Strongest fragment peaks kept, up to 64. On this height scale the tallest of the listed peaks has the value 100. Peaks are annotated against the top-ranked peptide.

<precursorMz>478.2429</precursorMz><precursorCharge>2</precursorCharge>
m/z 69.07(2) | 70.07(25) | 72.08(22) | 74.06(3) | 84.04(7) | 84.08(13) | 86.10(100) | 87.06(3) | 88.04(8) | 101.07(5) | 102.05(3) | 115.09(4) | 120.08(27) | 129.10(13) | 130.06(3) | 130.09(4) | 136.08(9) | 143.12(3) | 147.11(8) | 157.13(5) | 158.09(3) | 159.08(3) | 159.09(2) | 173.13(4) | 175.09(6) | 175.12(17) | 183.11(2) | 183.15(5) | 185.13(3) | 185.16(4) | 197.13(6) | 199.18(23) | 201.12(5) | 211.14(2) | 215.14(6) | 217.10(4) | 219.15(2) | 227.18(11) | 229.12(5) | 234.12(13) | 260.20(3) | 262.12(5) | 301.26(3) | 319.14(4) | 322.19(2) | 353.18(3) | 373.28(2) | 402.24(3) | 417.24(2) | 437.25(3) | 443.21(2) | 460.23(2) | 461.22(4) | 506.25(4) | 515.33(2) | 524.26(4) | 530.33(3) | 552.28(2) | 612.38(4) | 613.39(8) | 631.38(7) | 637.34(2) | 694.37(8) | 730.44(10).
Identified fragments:
imm(L/I) 86.10
a1 87.06
imm(F) 120.08
y1-NH3 158.09
imm(W) 159.09
y1 175.12
a2 234.12
b2 262.12
b3 319.14
y2 322.19
y3-H2O 506.25
y3 524.26
y4 637.34
y5 694.37
Call: NFGIW(+15.99)FR
Probability correct: 0.70
Measured neutral mass: 954.471 Da

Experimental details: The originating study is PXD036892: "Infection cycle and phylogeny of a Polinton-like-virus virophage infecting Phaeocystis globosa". Experimental condition: method: Q Exactive HF. Digested with trypsin. These are HCD spectra.